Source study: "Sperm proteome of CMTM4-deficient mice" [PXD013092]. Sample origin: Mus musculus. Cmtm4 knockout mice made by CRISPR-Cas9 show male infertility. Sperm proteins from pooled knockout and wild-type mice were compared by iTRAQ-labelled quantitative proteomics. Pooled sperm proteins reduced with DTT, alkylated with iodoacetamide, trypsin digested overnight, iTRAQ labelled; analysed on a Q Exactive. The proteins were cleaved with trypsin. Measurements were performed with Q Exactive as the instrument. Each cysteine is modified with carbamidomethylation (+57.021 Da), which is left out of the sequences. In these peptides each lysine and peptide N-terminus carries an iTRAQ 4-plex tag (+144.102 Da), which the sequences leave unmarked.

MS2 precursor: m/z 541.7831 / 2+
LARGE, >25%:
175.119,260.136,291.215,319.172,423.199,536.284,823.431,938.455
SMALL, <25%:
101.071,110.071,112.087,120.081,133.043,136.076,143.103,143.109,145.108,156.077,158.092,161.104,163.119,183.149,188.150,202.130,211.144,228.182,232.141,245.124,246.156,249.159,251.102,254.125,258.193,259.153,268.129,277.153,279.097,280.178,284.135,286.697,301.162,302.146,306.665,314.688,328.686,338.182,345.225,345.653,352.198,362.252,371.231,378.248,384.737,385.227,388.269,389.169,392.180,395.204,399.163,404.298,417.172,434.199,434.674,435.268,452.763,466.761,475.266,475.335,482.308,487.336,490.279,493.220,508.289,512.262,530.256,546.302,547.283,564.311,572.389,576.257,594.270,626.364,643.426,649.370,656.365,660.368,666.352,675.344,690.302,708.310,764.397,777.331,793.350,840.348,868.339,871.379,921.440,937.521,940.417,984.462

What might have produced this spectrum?
1. DYLIDGSR: 0.99

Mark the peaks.
112.087 imm R-NH3, 136.076 imm Y, 145.108 tag ion, 158.092 y1-NH3, 175.119 y1, 232.141 a1, 245.124 y2-NH3, 249.159 int. YL-CO, 260.136 b1, 277.153 int. YL, 301.162 y3-H2O, 302.146 y3-NH3, 319.172 y3, 395.204 a2, 417.172 y4-NH3, 423.199 b2, 434.199 y4, 508.289 a3, 530.256 y5-NH3, 536.284 b3, 547.283 y5, 649.370 b4, 660.368 y6, 764.397 b5, 823.431 y7

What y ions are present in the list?
y1, y3, y4, y5, y6 and y7.

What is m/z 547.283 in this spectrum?
At m/z 547.283: y5, corresponding to the last 5 residues (IDGSR), charge 1+.

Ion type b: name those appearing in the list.
b1, b2, b3, b4 and b5.